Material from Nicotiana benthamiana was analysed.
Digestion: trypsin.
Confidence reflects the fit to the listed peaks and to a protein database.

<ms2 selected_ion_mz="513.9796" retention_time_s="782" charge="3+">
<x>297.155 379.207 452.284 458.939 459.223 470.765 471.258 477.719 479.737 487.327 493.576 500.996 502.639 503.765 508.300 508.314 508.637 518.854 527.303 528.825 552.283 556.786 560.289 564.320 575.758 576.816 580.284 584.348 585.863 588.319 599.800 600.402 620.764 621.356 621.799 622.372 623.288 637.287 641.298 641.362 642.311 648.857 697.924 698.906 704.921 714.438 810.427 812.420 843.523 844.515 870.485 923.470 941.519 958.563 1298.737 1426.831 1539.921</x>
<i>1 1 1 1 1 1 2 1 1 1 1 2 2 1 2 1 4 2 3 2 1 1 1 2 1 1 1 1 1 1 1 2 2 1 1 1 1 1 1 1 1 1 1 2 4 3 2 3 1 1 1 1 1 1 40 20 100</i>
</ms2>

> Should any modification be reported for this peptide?
No, none to report.

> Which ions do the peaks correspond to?
470.77: b9(2+) | 487.33: y4 | 508.30: p-17(3+) | 527.30: b10(2+) | 528.83: y9(2+) | 600.40: y5 | 621.36: y11(2+) | 641.36: y12-17(2+) | 704.92: y13-18(2+) | 812.42: b8 | 843.52: y7 | 1298.74: y12 | 1426.83: y13 | 1539.92: p

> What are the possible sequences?
- LKGANVNDKIILNK	secure

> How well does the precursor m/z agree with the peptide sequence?
The error is +1.7 ppm relative to the theoretical m/z of 513.9788.

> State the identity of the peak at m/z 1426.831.
Ion: y13. m/z: 1426.831. Corresponds to the last 13 residues (KGANVNDKIILNK), charge 1+.